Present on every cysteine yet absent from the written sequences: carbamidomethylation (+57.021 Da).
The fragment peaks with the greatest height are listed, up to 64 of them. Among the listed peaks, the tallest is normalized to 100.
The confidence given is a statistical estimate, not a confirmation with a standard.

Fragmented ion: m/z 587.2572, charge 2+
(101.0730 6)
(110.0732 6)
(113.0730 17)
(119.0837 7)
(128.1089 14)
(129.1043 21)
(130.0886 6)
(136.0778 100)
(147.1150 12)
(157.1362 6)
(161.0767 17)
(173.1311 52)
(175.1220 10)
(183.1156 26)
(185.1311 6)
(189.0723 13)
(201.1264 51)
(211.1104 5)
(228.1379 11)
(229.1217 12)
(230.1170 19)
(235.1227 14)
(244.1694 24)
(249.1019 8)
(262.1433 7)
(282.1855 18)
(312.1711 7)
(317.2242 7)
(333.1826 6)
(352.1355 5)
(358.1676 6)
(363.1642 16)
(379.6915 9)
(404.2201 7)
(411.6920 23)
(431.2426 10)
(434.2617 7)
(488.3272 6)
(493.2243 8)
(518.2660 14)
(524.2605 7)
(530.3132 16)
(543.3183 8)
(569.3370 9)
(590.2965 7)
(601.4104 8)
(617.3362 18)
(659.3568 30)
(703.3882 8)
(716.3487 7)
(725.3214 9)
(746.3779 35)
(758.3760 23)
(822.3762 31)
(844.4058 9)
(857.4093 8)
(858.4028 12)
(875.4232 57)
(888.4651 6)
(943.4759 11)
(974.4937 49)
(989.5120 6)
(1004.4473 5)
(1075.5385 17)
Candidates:
1. GMYPHYM(ox)MK (prob. 0.55)
2. GMYPHYMM(ox)K (prob. 0.40)
Organism: Brochothrix thermosphacta
Peak annotations, assuming the first: 136.08 is imm Y, 822.38 is y6, 758.38 is y6-CH4SO, 411.69 is y6²⁺, 129.10 is y1-H2O, 161.08 is a2, 363.16 is y5²⁺, 189.07 is b2, 147.12 is y1, 725.32 is y5, 379.69 is y6-CH4SO²⁺, 493.22 is y7²⁺, 524.26 is y4-CH4SO, 130.09 is y1-NH3, 110.07 is imm H, 352.14 is b3
Likely interfering peptide: LNAMKEDDSVEVQQR, charge 3, m/z 587.96; its peaks: 175.12 is y1, 228.14 is b2, 431.24 is y3, 530.31 is y4, 659.36 is y5, 1004.45 is b9

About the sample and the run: Sample conditions: material: bacterial cells; medium: meat simulation medium; time: exponential growth phase. Digested with trypsin. Instrument and fragmentation method: Q Exactive HF-X, HCD.